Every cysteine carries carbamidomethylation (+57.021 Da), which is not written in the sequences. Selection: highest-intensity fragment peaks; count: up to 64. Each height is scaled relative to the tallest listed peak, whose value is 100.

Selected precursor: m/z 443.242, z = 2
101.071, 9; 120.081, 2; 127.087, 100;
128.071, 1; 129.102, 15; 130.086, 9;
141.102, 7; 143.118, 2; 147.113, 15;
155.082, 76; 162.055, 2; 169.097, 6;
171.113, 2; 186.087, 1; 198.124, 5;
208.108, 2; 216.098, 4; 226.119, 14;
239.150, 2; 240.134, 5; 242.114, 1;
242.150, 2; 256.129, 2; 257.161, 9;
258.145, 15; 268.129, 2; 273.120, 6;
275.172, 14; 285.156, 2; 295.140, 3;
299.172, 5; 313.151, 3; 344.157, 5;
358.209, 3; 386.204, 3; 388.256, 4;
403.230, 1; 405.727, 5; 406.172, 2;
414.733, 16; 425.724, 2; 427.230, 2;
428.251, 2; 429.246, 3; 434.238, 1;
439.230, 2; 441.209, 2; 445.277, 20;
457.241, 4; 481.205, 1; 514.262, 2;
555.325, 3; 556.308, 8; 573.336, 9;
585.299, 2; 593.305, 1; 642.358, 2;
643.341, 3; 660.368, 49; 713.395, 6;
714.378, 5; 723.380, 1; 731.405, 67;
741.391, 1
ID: GPASQGLQK (near certain, 99%)
PTMs: none | Chemical formula: C37H64N12O13 | Calculated mass: 884.4716 Da | Intensity explained: 93% | Termini: one end was not made by the enzyme | Order not shown by the fragments: none
Fragment ions: [(101.071, "Imm-Q"), (127.087, "a(2)"), (129.102, "y(1)-H2O"), (130.086, "y(1)-NH3"), (141.102, "internal PA-CO"), (143.118, "internal GL-CO"), (147.113, "y(1)"), (155.082, "b(2)"), (169.097, "internal PA"), (171.113, "internal GL"), (186.087, "internal QG"), (198.124, "a(3)"), (208.108, "b(3)-H2O"), (216.098, "internal SQ"), (226.119, "b(3)"), (242.150, "internal LQ"), (256.129, "internal PAS"), (257.161, "y(2)-H2O"), (258.145, "y(2)-NH3"), (273.120, "internal SQG"), (275.172, "y(2)"), (285.156, "a(4)"), (295.140, "b(4)-H2O"), (299.172, "internal QGL"), (313.151, "b(4)"), (344.157, "internal ASQG"), (386.204, "internal SQGL"), (388.256, "y(3)"), (405.727, "y(8)-H2O 2+"), (414.733, "y(8) 2+"), (427.230, "internal QGLQ"), (428.251, "y(4)-NH3"), (434.238, "parent-H2O 2+"), (441.209, "b(5)"), (445.277, "y(4)"), (481.205, "b(6)-NH3"), (556.308, "y(5)-NH3"), (573.336, "y(5)"), (593.305, "b(7)-H2O"), (642.358, "y(6)-H2O"), (643.341, "y(6)-NH3"), (660.368, "y(6)"), (713.395, "y(7)-H2O"), (714.378, "y(7)-NH3"), (731.405, "y(7)")]

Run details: The sample was obtained from Mus musculus. Sample conditions: material: blood plasma. The proteins were cleaved with trypsin. Fragmentation | HCD.